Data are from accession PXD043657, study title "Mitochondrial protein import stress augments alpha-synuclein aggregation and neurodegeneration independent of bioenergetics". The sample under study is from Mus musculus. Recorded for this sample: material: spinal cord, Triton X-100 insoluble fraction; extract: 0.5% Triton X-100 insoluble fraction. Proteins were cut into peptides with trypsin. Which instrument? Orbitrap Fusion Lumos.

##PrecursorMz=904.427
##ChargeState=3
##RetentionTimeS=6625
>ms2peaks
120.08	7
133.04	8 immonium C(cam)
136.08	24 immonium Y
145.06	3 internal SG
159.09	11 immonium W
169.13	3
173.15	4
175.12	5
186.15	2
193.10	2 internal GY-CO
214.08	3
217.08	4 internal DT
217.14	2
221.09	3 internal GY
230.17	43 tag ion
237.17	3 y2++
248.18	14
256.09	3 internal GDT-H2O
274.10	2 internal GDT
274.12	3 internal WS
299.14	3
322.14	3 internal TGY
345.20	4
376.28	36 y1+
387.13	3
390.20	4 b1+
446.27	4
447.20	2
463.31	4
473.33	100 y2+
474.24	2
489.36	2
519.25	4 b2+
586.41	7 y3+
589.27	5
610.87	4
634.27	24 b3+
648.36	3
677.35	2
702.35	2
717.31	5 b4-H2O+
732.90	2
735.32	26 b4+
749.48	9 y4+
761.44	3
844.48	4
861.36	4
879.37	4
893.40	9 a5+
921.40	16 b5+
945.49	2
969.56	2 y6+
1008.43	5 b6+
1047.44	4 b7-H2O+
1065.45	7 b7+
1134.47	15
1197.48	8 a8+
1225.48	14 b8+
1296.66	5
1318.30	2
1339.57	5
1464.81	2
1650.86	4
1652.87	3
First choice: [+229.1629]-C[+57.0215]EDTWSGC[+57.0215]IMGDTGYYLPK[+229.1629] (near certain, 99%)
Modified residues: a TMT 6/10/11-plex tag on the N-terminus, carbamidomethylation on C1, carbamidomethylation on C8 and a TMT 6/10/11-plex tag on K19; Formula: C113[13C]8H181N25[15N]2O37S3; Theoretical neutral mass: 2710.2483 Da; Intensity explained: 75%; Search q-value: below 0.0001; From protein: Disintegrin and metalloproteinase domain-containing protein 22 (Adam22, Q9R1V6); Position in protein: 392-410; Residues the ladder does not order: I9-T13, G14-Y15